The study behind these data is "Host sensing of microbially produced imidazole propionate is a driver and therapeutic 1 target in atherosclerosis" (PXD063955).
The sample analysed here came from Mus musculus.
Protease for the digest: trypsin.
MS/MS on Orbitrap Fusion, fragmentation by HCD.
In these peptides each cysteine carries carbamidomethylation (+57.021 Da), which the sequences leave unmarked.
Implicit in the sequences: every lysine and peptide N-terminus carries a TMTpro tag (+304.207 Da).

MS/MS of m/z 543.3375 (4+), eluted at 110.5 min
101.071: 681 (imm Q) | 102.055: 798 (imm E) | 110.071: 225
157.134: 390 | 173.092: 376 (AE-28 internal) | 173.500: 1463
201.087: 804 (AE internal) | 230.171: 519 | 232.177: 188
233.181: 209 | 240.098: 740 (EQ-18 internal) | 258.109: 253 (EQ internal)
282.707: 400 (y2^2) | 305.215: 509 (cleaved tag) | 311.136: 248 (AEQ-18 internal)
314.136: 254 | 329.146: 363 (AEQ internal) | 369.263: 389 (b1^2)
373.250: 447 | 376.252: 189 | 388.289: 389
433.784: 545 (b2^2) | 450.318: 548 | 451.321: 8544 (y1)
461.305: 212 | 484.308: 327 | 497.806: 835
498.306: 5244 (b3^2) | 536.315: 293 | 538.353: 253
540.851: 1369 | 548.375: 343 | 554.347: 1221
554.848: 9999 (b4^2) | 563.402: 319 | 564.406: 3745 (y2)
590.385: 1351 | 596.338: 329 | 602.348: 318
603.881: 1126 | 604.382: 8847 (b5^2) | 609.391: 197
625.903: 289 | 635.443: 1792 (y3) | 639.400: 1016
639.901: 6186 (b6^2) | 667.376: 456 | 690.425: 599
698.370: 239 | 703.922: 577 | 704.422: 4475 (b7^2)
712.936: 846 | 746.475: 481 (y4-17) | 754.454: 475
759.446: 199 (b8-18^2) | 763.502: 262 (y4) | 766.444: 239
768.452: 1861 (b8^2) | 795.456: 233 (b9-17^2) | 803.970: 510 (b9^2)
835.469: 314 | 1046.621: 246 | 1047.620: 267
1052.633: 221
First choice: KEELVAEQAIK (moderate) / KEELVAEQALK (very low)
The sequence fits with Ile and with Leu.
Observed mass: 2169.321 Da